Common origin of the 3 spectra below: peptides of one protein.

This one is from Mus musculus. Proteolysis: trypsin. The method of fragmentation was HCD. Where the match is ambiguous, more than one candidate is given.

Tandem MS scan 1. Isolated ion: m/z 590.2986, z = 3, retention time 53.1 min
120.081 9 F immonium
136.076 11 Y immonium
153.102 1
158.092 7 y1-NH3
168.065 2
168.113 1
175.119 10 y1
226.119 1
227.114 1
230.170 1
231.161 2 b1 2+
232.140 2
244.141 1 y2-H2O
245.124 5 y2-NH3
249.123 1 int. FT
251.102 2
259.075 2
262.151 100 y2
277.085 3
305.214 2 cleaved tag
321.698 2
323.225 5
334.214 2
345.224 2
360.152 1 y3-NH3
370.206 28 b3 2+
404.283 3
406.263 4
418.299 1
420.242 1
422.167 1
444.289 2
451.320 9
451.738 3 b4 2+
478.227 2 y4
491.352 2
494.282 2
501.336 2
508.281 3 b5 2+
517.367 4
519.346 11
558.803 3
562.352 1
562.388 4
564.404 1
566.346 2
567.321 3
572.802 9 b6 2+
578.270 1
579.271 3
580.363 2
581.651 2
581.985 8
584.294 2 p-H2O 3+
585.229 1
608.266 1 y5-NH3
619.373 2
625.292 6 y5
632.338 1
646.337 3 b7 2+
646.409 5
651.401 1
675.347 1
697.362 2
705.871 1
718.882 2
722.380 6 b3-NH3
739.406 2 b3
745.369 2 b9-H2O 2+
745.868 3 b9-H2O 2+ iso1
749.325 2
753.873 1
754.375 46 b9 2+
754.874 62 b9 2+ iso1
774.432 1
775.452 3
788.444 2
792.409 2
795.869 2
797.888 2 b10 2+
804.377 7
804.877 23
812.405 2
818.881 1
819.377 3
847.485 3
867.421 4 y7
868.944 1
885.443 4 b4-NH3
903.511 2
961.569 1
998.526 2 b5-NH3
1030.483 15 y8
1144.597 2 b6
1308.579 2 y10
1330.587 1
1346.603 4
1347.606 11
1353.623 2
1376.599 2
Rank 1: [TMTpro]-RYDYLEFTDSR (99%)

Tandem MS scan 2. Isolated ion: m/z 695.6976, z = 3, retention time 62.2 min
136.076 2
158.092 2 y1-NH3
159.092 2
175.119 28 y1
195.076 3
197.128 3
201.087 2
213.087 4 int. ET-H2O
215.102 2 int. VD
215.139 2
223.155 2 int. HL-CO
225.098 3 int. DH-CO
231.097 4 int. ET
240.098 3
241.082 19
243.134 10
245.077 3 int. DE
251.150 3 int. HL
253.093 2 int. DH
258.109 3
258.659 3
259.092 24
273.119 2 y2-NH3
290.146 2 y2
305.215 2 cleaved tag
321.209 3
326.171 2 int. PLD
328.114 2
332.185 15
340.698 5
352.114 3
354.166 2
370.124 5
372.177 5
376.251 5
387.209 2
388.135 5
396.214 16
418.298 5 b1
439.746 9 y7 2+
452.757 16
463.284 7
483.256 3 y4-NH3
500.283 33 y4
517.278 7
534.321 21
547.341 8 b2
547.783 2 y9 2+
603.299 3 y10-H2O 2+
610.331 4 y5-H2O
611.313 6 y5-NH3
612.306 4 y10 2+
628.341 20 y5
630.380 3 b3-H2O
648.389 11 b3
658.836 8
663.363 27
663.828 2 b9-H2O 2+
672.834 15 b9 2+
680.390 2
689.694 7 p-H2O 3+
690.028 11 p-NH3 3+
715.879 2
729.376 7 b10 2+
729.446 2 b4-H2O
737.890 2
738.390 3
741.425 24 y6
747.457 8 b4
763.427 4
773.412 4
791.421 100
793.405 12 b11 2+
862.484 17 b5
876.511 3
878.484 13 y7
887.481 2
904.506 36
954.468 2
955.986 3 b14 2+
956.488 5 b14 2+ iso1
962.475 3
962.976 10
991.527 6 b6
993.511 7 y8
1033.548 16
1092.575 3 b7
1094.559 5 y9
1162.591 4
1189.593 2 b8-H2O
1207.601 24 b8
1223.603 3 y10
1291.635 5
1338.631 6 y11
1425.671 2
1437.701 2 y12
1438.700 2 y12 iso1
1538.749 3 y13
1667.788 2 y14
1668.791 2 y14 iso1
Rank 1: [TMTpro]-LETVDETDHLQPLDR (99%)

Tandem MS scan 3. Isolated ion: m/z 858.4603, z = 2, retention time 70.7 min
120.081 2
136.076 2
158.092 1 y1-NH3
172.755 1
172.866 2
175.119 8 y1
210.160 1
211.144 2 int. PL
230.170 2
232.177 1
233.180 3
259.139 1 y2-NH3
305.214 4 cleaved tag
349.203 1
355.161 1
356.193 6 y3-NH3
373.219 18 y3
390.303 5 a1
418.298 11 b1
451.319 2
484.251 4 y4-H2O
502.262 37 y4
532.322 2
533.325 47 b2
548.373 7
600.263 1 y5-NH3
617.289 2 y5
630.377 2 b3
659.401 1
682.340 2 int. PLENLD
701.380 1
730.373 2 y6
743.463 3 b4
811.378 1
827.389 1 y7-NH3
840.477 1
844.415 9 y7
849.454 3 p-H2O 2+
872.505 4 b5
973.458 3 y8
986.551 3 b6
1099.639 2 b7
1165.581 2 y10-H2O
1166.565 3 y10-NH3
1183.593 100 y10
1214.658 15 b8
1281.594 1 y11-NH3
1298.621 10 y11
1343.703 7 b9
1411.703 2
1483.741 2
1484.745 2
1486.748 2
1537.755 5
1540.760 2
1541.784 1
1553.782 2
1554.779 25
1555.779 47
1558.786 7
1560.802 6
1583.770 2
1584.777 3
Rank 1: [TMTpro]-LDPLENLDEPTR (99%)

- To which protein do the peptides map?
  Zinc finger ZZ-type and EF-hand domain-containing protein 1 (Zzef1, Q5SSH7).